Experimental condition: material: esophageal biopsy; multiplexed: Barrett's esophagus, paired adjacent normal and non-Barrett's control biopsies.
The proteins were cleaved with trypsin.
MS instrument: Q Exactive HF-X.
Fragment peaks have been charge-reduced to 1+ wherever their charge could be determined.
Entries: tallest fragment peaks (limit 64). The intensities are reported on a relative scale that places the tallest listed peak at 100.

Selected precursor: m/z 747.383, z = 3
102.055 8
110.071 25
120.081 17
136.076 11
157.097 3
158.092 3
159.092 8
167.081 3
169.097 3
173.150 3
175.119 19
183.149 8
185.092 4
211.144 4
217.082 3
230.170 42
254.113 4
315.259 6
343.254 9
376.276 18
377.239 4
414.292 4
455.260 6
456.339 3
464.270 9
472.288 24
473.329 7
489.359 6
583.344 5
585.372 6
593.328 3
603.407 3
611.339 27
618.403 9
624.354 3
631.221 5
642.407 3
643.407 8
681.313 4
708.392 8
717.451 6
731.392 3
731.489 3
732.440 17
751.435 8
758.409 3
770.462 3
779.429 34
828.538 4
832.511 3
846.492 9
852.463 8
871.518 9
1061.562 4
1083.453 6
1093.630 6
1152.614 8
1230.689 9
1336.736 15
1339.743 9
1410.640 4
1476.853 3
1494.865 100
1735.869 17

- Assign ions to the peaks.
  175.119 = y1 +R, 472.288 = y4 +PTV, 585.372 = y5 +I, 732.440 = y6 +F, 1061.562 = y9 +DDV, 377.239 = b1 +[TMT6plex]-F, 464.270 = b2 +S, 611.339 = b3 +F, 708.392 = b4 +P, 779.429 = b5 +A, 158.092 = y1-NH3, 455.260 = y4-NH3, 593.328 = b3-H2O, 583.344 = a3, 751.435 = a5, 631.221 = int. PSSEDD, 102.055 = immonium E, 120.081 = immonium F, 230.170 = intact tag

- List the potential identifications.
  [TMT6plex]-FSFPAPSSEDDVFIPTVR [99%]

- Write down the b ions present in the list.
  b1, b2, b3, b4 and b5.

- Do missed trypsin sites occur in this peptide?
  Count: 0.